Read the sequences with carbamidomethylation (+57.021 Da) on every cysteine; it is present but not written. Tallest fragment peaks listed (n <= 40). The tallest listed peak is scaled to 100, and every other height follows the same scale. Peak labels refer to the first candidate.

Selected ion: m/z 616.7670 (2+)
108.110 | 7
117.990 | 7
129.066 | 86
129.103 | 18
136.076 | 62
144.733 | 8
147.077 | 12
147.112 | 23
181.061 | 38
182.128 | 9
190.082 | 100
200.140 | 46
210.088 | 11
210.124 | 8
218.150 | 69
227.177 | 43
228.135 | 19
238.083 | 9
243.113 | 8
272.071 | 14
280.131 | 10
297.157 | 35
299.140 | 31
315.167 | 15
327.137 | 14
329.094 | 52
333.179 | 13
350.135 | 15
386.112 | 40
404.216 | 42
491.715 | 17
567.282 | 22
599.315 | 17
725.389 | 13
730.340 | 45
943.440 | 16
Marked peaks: 147.112: y1 +K | 218.150: y2 +A | 333.179: y3 +D | 404.216: y4 +A | 567.282: y5 +Y | 730.340: y6 +Y | 943.440: y9 +GGV | 129.103: y1-H2O | 200.140: y2-H2O | 315.167: y3-H2O | 272.071: b2-H2O | 329.094: b3-H2O | 386.112: b4-H2O | 350.135: int. YAD | 136.076: imm. Y
Matches:
1. ECGGVYYADAK [99%]
Elemental formula: C53H77N13O19S
Intensity explained: 49%
Bonds covered: 7 of 10
Taxon: Acanthamoeba castellanii
Measured neutral mass: 1231.519 Da

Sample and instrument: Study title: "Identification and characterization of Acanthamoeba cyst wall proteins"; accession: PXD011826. The sample derives from Acanthamoeba castellanii str. Neff. Sample conditions: strain: Neff; material: purified mature cyst walls. The digestion used trypsin.